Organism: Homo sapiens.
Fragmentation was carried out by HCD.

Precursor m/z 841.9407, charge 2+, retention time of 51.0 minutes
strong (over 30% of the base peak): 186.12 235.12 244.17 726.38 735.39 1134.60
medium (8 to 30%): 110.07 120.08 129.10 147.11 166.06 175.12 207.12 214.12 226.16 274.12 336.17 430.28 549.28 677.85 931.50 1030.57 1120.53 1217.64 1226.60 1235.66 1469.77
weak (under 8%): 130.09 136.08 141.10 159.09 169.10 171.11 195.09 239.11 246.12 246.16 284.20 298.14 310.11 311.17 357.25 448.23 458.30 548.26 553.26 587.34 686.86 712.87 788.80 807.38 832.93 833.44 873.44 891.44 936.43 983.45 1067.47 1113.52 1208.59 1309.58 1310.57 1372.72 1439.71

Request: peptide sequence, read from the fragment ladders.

The precursor appears at m/z 841.9407 with charge 2+; its neutral mass is 1681.867 Da.

y ions, from the C-terminus, starting at water plus a proton (19.018):
y1 147.11: +128.09 = K
y2 244.17: +97.06 = P
y3 357.25: +113.08 = L/I
y4 458.30: +101.05 = T
y5 587.34: +129.04 = E
y ion 1134.60: +547.26 = residues left unassigned
y ion 1235.66: +101.06 = T
y ion 1372.72: +137.06 = H
y ion 1469.77: +97.05 = P
Interval from the last y ion to the full peptide (MH+): 213.10 = a gap, perhaps G + R, or N + V

b ladder from the N-terminus, baseline proton = 1.007:
b2 214.12: +213.11 = a gap, perhaps G + R, or N + V
b3 311.17: +97.05 = P
b4 448.23: +137.06 = H
b5 549.28: +101.05 = T
b ion 983.45: +434.17 = residues left unassigned
b ion 1439.71: +456.26 = residues left unassigned
Beyond the last b ion, up to the whole peptide (MH+, less water): 225.15 = a gap, perhaps K + P

Between the cleavages of b 983.45 and y 587.34, by the precursor mass: 113.09 = L/I

These singly charged ions give only part of the sequence: [213.11]PHT[434.17]LETLPK. I and L are not distinguished.

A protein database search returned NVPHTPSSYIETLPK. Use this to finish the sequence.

NV accounts for the 213.11 gap (calc. 213.111).
PSSY accounts for the 434.17 gap (calc. 434.180).
Total: 1681.868 Da calculated, 1681.867 Da from the precursor.

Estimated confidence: very strong
Identified fragments:
mz,ion
110.07,imm(H)
129.10,y1-H2O
130.09,y1-NH3
136.08,imm(Y)
147.11,y1
186.12,a2
207.12,int PH-CO
214.12,b2
226.16,y2-H2O
235.12,int PH
239.11,int HT
244.17,y2
311.17,b3
336.17,int PHT
357.25,y3
448.23,b4
458.30,y4
549.28,b5
587.34,y5
677.85,y12-H2O²⁺
686.86,y12²⁺
726.38,y13-H2O²⁺
735.39,y13²⁺
832.93,precursor-H2O²⁺
833.44,precursor-H2O²⁺ isotope
983.45,b9
1134.60,y10
1217.64,y11-H2O
1235.66,y11
1372.72,y12
1439.71,b13
1469.77,y13